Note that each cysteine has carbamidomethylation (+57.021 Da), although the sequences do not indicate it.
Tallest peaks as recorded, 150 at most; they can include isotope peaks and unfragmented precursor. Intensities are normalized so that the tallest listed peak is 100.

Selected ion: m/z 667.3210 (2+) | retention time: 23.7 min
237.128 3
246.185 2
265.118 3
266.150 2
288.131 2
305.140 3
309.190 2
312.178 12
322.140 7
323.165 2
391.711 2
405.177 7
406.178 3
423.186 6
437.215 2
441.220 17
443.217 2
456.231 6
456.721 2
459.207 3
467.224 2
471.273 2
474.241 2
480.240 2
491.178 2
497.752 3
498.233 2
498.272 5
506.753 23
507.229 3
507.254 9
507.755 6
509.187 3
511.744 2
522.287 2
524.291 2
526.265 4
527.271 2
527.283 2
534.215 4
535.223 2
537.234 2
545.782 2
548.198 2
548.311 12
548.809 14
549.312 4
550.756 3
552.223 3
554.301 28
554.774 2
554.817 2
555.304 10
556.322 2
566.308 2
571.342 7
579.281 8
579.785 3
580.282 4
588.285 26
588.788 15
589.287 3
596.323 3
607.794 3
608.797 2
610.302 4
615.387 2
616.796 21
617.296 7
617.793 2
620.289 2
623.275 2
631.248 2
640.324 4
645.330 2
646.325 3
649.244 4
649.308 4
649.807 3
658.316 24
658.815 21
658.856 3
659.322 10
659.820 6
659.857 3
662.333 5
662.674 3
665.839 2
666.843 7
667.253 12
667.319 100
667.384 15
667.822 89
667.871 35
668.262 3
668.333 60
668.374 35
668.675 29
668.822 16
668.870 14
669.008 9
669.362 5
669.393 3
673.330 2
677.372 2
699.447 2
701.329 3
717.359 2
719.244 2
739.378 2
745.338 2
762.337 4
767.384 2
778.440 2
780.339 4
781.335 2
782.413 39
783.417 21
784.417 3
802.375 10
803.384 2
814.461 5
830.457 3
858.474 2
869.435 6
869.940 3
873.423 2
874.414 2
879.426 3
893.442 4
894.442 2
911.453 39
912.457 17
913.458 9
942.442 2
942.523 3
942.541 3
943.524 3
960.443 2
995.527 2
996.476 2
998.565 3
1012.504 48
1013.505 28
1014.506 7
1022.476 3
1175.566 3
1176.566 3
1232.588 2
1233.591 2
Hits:
* TGYTEDLLEHR, probability 99%
Modifications: none
Formula: C57H88N16O21
Error: -2.7 ppm
Bond coverage: 8 of 10
Measured neutral mass: 1332.627 Da
Order not shown by the fragments: D6-L7, H10-R11
Assigned peaks:
- 265.118: int YT
- 312.178: y(2)+
- 322.140: b(3)+
- 391.711: y(6)++
- 405.177: b(4)-H2O+
- 406.178: b(4)-H2O+ M+1
- 423.186: b(4)+
- 441.220: y(3)+
- 456.231: y(7)++
- 459.207: int TEDL
- 497.752: y(8)-H2O++
- 498.233: y(8)-NH3++
- 506.753: y(8)++
- 507.254: y(8)++ M+1
- 507.755: y(8)++ M+2
- 509.187: int YTED
- 534.215: b(5)-H2O+
- 535.223: b(5)-H2O+ M+1
- 552.223: b(5)+
- 554.301: y(4)+
- 555.304: y(4)+ M+1
- 579.281: y(9)-H2O++
- 579.785: y(9)-H2O++ M+1
- 588.285: y(9)++
- 588.788: y(9)++ M+1
- 589.287: y(9)++ M+2
- 607.794: y(10)-H2O++
- 616.796: y(10)++
- 617.296: y(10)++ M+1
- 617.793: y(10)++ M+2
- 649.244: b(6)-H2O+
- 658.316: p-H2O++
- 658.815: p-H2O++ M+1
- 659.322: p-H2O++ M+2
- 659.820: p-H2O++ M+3
- 667.319: p++
- 667.822: p++ M+1
- 762.337: b(7)-H2O+
- 780.339: b(7)+
- 782.413: y(6)+
- 783.417: y(6)+ M+1
- 784.417: y(6)+ M+2
- 893.442: y(7)-H2O+
- 894.442: y(7)-H2O+ M+1
- 911.453: y(7)+
- 912.457: y(7)+ M+1
- 913.458: y(7)+ M+2
- 1012.504: y(8)+
- 1013.505: y(8)+ M+1
- 1014.506: y(8)+ M+2
- 1022.476: b(9)+
- 1175.566: y(9)+
- 1176.566: y(9)+ M+1
- 1232.588: y(10)+
- 1233.591: y(10)+ M+1

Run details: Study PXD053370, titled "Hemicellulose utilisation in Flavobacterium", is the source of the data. This one is from Flavobacterium sp. F52. Sample conditions: strain: DSM2064 (UW101); material: whole cells; medium: minimal A medium with xyloglucan. Peptides were generated by digestion with trypsin. Mass spectrometer: Orbitrap Fusion.